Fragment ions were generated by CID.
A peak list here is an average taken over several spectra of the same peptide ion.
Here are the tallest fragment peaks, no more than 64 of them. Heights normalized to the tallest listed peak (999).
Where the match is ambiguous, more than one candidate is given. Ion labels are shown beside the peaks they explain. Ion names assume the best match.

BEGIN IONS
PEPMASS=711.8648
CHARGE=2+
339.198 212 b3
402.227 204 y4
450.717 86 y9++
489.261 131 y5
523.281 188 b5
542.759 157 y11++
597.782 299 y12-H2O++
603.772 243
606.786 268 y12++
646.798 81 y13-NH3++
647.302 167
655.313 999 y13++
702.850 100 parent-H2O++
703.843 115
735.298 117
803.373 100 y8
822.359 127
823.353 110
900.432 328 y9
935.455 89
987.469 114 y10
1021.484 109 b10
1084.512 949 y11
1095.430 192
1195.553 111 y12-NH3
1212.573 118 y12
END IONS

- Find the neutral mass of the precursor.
  That works out to 1421.715 Da: (m/z − 1.00728) × 2.

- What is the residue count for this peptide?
  It has 14 residues.

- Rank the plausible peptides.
  IPQPSPGQESPTGK (confidence 99%)

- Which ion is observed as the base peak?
  The peak at m/z 655.313 is assigned to y13++, which represents the last 13 residues (PQPSPGQESPTGK), charge 2+.

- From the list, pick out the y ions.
  y4, y5, y8, y9, y10, y11, y12 and y13.

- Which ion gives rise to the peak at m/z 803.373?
  The peak at m/z 803.373 is assigned to y8, which represents the last 8 residues (GQESPTGK), charge 1+.